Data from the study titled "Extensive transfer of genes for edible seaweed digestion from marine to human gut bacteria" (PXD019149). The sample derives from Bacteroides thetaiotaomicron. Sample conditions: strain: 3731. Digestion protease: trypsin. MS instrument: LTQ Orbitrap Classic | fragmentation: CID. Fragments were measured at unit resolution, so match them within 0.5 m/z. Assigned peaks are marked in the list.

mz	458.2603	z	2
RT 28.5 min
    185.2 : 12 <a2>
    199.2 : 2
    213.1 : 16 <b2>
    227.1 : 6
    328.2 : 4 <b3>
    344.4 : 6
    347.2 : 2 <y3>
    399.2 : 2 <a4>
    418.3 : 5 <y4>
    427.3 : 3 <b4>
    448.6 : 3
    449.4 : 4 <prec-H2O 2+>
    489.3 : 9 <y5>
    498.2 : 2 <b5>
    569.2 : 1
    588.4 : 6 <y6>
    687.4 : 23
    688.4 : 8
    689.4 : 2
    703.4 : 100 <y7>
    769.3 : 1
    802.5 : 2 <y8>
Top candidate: LVDVAAAEK - very strong
Mods: none | Molecular formula: C40H70N10O14 | Theoretical neutral mass: 914.5073 Da | Precursor mass error: -1.4 ppm | Explained intensity: 76% | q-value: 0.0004 | Order taken from the database: A7-K9